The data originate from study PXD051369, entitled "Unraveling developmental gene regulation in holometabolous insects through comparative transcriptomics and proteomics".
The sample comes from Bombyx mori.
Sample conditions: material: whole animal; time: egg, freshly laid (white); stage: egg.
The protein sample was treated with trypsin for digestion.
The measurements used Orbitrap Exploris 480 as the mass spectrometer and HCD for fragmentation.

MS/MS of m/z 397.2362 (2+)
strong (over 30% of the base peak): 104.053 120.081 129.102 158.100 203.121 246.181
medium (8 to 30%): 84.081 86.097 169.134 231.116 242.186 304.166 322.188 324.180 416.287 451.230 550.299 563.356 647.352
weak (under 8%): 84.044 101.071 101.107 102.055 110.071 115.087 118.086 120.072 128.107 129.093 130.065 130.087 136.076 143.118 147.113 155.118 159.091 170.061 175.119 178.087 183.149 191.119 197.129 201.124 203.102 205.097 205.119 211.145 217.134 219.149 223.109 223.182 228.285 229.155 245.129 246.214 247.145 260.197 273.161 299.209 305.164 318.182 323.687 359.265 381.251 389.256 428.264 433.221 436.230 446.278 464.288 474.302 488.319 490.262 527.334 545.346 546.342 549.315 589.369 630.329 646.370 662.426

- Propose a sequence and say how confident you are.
  MVFGLKV
Match confidence: secure

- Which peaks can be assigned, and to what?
  y1 118.086, y2 246.181, y3 359.265, y4 416.287, y5 563.356, y6 662.426, b2 231.116, y2-NH3 229.155, a2 203.121, internal-FG 205.097, internal-VF-CO 219.149, internal-LK 242.186, internal-VF 247.145, internal-GLK 299.209, internal-VFG 304.166, internal-FGL 318.182, internal-FGLK 446.278, immonium K-NH3 84.081, immonium L/I 86.097, immonium K 101.107, immonium M 104.053, immonium F 120.081

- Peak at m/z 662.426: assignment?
  At m/z 662.426: y6, corresponding to the last 6 residues (VFGLKV), charge 1+.

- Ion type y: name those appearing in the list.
  y1, y2, y3, y4, y5 and y6.

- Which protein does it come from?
  Apoptosis-linked protein 2 (ALG-2, A2TK62), residues 171 to 177.